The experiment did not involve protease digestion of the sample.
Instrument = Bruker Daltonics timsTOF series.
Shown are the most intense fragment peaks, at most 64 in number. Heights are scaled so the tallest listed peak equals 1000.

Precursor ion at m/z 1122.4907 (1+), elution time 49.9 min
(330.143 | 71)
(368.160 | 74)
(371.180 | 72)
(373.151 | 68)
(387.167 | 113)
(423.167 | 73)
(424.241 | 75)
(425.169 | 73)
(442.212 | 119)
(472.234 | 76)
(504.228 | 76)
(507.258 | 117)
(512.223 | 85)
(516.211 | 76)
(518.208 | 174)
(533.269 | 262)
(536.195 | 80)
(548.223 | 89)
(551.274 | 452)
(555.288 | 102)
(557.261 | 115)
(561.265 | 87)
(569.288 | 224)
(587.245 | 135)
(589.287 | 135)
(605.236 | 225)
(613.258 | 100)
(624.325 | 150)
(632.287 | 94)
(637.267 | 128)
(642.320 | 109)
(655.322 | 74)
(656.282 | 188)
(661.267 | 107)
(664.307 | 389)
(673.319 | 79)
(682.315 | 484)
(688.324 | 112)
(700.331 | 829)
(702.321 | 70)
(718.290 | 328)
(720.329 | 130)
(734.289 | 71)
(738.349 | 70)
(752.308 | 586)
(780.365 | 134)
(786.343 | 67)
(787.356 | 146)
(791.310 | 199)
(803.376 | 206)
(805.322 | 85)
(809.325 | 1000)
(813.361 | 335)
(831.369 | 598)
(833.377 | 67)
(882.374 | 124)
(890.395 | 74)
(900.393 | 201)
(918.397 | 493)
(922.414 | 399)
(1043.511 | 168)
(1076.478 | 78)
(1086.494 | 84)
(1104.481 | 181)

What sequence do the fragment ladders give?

At charge 1+, a precursor m/z of 1122.4907 gives a neutral mass of 1121.483 Da.

y series read C-terminus first; origin at water plus a proton (19.018):
y? 423.167: +404.149 = a stretch of undetermined residues
y? 752.308: +329.141 = a stretch of undetermined residues
y? 809.325: +57.017 = G
y? 922.414: +113.089 = L/I
From the end of the y ladder to the whole peptide (MH+): 200.08 = a gap that fits A + E, or C + P (order open)

Start at 1.007 (a proton) and follow the b series from the N-terminus:
b? 569.288: +568.281 = a stretch of undetermined residues
b? 700.331: +131.043 = M
b? 831.369: +131.038 = M
b? 918.397: +87.028 = S
From the end of the b ladder to the whole peptide (MH+, less water): 186.08 = W

b 569.288 plus y 752.308 differs from the neutral mass plus two protons by 198.10 = a gap that fits P + T (order open)

The steps fix <200.08>LG<198.10>MMSW, where a mass stands for residues that they leave open. Any L could be I.

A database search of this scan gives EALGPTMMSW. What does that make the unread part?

EA weighs 200.080, for the gap of 200.08.
PT weighs 198.100, for the gap of 198.10.
Peptide mass: 1121.489 Da (calculated).

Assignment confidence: confident, 99%
Matched peaks: 330.143 -> int(PTM); 387.167 -> int(GPTM); 423.167 -> y3; 536.195 -> y4-H2O; 548.223 -> int(PTMMS); 551.274 -> b6-H2O; 569.288 -> b6; 682.315 -> b7-H2O; 700.331 -> b7; 734.289 -> y6-H2O; 752.308 -> y6; 791.310 -> y7-H2O; 803.376 -> a8; 809.325 -> y7; 813.361 -> b8-H2O; 831.369 -> b8; 890.395 -> a9; 900.393 -> b9-H2O; 918.397 -> b9; 922.414 -> y8; 1104.481 -> prec-H2O